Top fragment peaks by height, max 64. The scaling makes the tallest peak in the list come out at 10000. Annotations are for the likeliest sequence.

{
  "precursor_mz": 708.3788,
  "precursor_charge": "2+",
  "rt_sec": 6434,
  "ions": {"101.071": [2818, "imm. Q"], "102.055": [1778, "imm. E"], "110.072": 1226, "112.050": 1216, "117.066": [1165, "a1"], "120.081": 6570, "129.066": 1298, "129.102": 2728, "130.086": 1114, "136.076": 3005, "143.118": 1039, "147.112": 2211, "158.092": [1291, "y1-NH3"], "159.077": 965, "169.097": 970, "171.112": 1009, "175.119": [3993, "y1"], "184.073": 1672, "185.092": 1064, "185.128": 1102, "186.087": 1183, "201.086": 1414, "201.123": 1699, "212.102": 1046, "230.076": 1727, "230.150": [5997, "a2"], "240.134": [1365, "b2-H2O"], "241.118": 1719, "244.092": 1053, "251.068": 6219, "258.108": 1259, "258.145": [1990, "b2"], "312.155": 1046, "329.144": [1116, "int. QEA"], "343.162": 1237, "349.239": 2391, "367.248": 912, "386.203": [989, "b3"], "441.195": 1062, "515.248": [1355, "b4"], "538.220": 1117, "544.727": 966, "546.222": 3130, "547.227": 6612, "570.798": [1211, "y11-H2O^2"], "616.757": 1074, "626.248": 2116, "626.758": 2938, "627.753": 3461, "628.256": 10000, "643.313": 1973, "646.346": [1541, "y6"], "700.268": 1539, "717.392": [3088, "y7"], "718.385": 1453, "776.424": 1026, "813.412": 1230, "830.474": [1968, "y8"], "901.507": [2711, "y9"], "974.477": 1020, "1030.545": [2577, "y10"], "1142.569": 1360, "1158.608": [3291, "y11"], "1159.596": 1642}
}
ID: (cam)-SLQEALASELAAR (prob. 0.70); anything else (prob. 0.30)
Precursor neutral mass: 1414.743 Da

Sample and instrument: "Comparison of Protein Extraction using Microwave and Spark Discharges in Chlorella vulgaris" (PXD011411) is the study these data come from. Organism: Chlorella vulgaris. Pellets bead-homogenised in TRIS/NaCl/TCEP buffer with CHAPS rinse; acetone precipitation, TCEP reduction, iodoacetamide alkylation, trypsin digestion, C18 stage-tip desalting; nano-LC reversed-phase C18 245 min gradient on Q Exactive, DDA Top10 HCD, label-free. Experimental condition: material: whole cells; treatment: spark discharge; extract: pellet; time: directly processed. The digestion used trypsin. Data were collected with HCD fragmentation on Q Exactive.